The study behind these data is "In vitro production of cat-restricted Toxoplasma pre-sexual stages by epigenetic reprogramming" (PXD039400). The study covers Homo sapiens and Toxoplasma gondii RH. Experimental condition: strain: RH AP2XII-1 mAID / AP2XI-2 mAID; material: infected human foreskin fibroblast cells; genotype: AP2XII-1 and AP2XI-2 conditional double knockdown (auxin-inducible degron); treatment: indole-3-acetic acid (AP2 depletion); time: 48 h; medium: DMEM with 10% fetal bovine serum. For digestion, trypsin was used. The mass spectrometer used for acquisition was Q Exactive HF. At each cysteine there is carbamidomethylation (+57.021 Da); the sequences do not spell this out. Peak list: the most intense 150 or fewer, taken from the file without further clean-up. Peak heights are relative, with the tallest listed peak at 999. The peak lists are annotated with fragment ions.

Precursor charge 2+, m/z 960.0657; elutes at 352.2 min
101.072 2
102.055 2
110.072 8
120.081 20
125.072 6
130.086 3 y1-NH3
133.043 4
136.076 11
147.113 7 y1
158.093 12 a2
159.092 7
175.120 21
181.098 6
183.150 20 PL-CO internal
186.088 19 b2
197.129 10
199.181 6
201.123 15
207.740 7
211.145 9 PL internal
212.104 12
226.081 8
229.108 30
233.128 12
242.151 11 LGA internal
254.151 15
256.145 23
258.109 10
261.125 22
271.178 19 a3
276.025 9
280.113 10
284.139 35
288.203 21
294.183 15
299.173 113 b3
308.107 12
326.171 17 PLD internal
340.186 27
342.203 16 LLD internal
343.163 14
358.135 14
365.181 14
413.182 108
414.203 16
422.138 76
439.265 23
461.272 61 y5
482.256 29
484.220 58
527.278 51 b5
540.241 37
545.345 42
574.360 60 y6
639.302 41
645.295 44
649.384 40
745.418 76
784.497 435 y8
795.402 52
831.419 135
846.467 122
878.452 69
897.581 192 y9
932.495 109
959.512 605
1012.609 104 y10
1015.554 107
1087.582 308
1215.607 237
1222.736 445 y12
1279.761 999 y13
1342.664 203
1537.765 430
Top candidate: NALLDIGPLDLPLLGASVK
Posterior probability: 99%
Modified residues: none; Molecular formula: C88H151N21O26; Neutral mass: 1918.117 Da